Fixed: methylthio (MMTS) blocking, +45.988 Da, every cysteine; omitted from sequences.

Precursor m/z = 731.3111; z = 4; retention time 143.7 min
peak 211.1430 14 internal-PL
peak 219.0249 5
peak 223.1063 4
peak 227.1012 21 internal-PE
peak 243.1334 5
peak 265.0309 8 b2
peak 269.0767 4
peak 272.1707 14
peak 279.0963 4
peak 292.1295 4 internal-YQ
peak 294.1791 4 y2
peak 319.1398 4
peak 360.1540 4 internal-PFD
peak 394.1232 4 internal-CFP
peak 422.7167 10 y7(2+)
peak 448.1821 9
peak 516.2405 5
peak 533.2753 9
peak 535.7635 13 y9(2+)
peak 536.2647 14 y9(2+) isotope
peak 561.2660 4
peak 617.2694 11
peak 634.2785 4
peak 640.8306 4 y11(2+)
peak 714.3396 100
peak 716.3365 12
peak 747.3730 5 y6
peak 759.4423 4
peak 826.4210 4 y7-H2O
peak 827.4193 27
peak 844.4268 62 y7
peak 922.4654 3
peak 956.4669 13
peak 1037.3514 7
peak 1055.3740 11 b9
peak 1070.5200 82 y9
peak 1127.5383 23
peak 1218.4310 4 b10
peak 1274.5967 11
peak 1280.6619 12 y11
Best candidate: CDTDKPFDSYQCFPLPEPSQTHFK
Estimated confidence: very likely, 90%
Competing matches: none in contention
Formula: C129H184N30O40S4
Error: -0.5 ppm
Explained intensity: 50%
Cleavages seen: 8 of 23
Protein match: GPI transamidase component GPI16 (GPI16, P38875)
Residues: 290-313
Organism: Saccharomyces cerevisiae
Residues the ladder does not order: C1-D2, T3-S9, Q11-F13, P14-L15, P16-E17, S19-H22, F23-K24

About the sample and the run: The sample material stems from Saccharomyces cerevisiae. Cleavage enzyme: trypsin. What were the spectra measured on? Q Exactive.